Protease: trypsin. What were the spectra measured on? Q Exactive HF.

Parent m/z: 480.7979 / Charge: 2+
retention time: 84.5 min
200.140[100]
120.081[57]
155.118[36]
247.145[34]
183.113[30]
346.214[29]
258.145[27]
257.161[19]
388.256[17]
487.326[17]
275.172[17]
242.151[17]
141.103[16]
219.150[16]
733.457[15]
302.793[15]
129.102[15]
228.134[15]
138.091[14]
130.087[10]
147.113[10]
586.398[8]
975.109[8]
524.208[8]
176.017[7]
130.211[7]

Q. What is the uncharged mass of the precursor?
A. Subtract 1.00728 from the m/z and multiply the result by 2: 959.581 Da.

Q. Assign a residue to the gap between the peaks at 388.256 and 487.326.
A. The residue mass of valine (V) is 99.068, which matches the gap of 99.070.

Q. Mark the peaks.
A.
147.113,y1 +K
275.172,y2 +Q
388.256,y3 +L
487.326,y4 +V
586.398,y5 +V
733.457,y6 +F
228.134,b2 +NL
129.102,y1-H2O
130.087,y1-NH3
257.161,y2-H2O
258.145,y2-NH3
200.140,a2
219.150,FV-CO internal
242.151,LQ internal
247.145,FV internal
346.214,FVV internal
120.081,F immonium

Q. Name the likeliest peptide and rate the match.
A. NLFVVLQK (secure, 99%)

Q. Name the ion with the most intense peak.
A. At m/z 200.140: a2, corresponding to the first 2 residues (NL), charge 1+, minus CO.

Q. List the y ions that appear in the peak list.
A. y1, y2, y3, y4, y5 and y6.

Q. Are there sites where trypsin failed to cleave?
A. None present.

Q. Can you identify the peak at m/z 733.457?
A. The signal at m/z 733.457 corresponds to y6, namely the last 6 residues (FVVLQK), charge 1+.